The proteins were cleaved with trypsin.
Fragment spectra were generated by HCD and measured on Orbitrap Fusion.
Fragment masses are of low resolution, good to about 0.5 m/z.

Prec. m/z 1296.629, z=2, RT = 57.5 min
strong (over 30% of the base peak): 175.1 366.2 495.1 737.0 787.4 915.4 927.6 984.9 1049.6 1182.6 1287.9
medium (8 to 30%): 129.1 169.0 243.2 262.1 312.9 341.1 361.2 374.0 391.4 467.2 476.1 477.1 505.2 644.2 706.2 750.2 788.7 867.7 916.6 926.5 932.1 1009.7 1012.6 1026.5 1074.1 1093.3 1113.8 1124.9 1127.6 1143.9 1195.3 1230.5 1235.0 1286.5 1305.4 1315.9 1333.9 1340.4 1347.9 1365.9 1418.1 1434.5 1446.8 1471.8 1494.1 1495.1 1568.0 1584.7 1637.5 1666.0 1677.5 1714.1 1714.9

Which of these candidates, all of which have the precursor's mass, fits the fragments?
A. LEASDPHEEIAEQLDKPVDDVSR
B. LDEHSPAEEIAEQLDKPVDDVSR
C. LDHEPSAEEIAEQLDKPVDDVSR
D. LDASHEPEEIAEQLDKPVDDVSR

C
Count of matched b and y ions: 13 for A, 15 for B, 17 for C and 13 for D.

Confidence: 99%
Fragment ions:
y_1: 175.1
y_2: 262.1
y_3: 361.2
b_3: 366.2
a_4: 467.2
y_4: 476.1
b_4: 495.1
b_7: 750.2
y_7: 787.4
y_8: 915.4
y_8 isotope: 916.6
y_9-H2O: 1012.6
y_19++: 1049.6
y_21++: 1182.6
parent-H2O++: 1287.9
y_13: 1471.8
y_14: 1584.7